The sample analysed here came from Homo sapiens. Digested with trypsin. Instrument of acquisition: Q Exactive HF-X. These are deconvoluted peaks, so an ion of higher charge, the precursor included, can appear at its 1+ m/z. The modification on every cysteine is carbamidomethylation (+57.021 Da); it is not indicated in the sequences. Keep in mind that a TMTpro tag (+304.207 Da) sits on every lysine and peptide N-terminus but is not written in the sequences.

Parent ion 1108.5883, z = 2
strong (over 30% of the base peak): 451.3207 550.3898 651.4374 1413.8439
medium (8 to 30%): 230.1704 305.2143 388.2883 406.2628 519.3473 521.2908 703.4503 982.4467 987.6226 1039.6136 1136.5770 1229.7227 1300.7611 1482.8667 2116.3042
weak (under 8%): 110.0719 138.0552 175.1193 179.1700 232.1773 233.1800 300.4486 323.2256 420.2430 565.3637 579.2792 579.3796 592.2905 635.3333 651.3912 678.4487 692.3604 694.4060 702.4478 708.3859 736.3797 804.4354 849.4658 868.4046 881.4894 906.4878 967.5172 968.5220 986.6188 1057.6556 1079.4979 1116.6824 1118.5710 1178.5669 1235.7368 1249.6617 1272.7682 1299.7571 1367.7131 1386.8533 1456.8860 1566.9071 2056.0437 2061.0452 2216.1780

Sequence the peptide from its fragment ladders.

Precursor m/z = 1108.5883, charge = 2+, neutral mass = 2215.162 Da.

y series (read from the C-terminus; start 19.018, water plus a proton):
y1 451.3207: +432.3029 = K(+304.21)
y2 565.3637: +114.0430 = N
y3 694.4060: +129.0423 = E
y5 967.5172: +273.1112 = a mass that would fit C(+57.02) + L/I, or S + W
y 1367.7131: +400.1959 = a stretch of undetermined residues
The last y ion falls 848.46 short of MH+, which corresponds to a stretch of undetermined residues

b series, N-terminal residue first, counted from a proton (1.007):
b1 406.2628: +405.2555 = T with the terminal +304.21
b2 521.2908: +115.0280 = D
b3 635.3333: +114.0425 = N
b4 736.3797: +101.0464 = T
b5 849.4658: +113.0861 = L/I
b6 906.4878: +57.0220 = G
b8 1136.5770: +230.0892 = a mass that would fit E + T, or M + V
b9 1249.6617: +113.0847 = L/I

Putting the steps together: TDNTLG(230.0892 Da)L(273.1112 Da)ENK. This is not a full sequence. Each L may be isoleucine.

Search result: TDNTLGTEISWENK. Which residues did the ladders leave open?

- TE: calculated 230.090, observed 230.0892
- SW: calculated 273.111, observed 273.1112
The whole peptide comes to 2215.162 Da, against 2215.162 measured.

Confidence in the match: confident, 99%
Fragment annotation: {"tag ion": 305.2143, "b_1": 406.2628, "y_1": 451.3207, "b_2": 521.2908, "y_2": 565.3637, "b_3": 635.3333, "y_3": 694.4060, "a_4": 708.3859, "b_4": 736.3797, "b_5": 849.4658, "b_6": 906.4878, "y_5": 967.5172, "y_5 isotope": 968.5220, "b_8-H2O": 1118.5710, "b_8": 1136.5770, "b_9": 1249.6617, "y_9": 1367.7131, "prec": 2216.1780}